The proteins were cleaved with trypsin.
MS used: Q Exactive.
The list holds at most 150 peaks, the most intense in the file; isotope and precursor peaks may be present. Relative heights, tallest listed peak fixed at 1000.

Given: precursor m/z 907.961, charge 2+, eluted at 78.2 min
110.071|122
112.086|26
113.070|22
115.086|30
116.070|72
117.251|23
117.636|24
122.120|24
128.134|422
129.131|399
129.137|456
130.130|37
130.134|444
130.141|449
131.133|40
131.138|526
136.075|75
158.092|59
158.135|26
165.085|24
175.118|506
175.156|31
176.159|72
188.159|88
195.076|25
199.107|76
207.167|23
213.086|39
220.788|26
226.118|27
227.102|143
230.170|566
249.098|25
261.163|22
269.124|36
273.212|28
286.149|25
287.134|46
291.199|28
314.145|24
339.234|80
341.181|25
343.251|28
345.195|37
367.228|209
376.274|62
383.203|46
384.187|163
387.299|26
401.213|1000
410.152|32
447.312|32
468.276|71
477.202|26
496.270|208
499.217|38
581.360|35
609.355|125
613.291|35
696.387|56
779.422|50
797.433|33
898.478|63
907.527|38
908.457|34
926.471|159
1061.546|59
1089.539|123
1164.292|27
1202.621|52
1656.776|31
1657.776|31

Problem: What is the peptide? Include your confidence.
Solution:
  (tmt)-HELSTEYIPDPER	99%

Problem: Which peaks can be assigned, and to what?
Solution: y1 at 175.118, y3 at 401.213, y5 at 613.291, b1 at 367.228, b2 at 496.270, b3 at 609.355, b4 at 696.387, b5 at 797.433, b6 at 926.471, b7 at 1089.539, b8 at 1202.621, y1-NH3 at 158.092, y2-H2O at 286.149, y2-NH3 at 287.134, y3-H2O at 383.203, y3-NH3 at 384.187, y4-NH3 at 499.217, b5-H2O at 779.422, a1 at 339.234, a2 at 468.276, a3 at 581.360, a6 at 898.478, a7 at 1061.546, int(PE-CO) at 199.107, int(PD) at 213.086, int(PE) at 227.102, immonium H at 110.071, immonium R-NH3 at 112.086, immonium Y at 136.075, cleaved tag at 230.170, reporter ion at 128.134, reporter ion at 129.131, reporter ion at 129.137, reporter ion at 130.130, reporter ion at 130.134, reporter ion at 130.141, reporter ion at 131.133, reporter ion at 131.138

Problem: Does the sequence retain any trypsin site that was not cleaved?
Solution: Zero.

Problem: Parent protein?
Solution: Protein RRP5 homolog (PDCD11, Q14690), residues 572 to 584.

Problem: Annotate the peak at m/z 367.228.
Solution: The ion at m/z 367.228 is b1, corresponding to the first residue (H), charge 1+.